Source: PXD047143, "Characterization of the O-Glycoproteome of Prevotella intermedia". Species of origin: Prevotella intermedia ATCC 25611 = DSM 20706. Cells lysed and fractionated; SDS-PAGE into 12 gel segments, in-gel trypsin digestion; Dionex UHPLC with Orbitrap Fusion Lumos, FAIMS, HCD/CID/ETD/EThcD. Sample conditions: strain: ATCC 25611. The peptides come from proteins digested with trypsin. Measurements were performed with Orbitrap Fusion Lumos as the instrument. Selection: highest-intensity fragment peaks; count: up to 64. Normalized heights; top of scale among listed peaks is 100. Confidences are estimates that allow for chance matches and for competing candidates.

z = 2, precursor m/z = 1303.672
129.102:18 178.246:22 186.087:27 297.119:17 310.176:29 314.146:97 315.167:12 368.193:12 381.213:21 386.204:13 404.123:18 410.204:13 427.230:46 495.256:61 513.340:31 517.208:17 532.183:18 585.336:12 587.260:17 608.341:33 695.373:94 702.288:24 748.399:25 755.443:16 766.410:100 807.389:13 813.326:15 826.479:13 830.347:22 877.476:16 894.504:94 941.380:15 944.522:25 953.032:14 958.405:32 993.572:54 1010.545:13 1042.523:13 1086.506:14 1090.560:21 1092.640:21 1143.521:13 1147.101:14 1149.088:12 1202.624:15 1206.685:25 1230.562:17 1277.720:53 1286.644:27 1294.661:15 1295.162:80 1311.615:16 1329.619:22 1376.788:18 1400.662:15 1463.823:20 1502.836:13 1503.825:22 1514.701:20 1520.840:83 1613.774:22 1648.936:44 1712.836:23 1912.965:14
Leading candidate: ANQLC[Carbamidomethyl]DQQKGSVANVVKASLNAYK
Reliability: 99%
Chemical formula: C110H184N34O37S
Explained intensity: 91%
Assigned peaks:
y1-H2O	129.102
b2	186.087
b3-NH3	297.119
y2	310.176
b3	314.146
int. SLN	315.167
y3	381.213
int. ASLN	386.204
int. C[Carbamidomethyl]DQ	404.123
b4-NH3	410.204
b4	427.230
y4	495.256
int. QLC[Carbamidomethyl]D	517.208
int. C[Carbamidomethyl]DQQ	532.183
b5	587.260
y5	608.341
y6	695.373
b6	702.288
y7-H2O	748.399
y7	766.410
b15++	807.389
b7-NH3	813.326
b7	830.347
y8-NH3	877.476
y8	894.504
b8-NH3	941.380
y18-NH3++	944.522
y18++	953.032
b8	958.405
y9	993.572
y19++	1010.545
b9	1086.506
y20++	1090.560
y10	1092.640
b10	1143.521
y21++	1147.101
b22++	1149.088
y22-NH3++	1202.624
y11	1206.685
b11	1230.562
y12	1277.720
p-H2O++	1294.661
p-NH3++	1295.162
b12-H2O	1311.615
b12	1329.619
y13	1376.788
b13	1400.662
y14	1463.823
y15-H2O	1502.836
y15-NH3	1503.825
b14	1514.701
y15	1520.840
b15	1613.774
y16	1648.936
b16	1712.836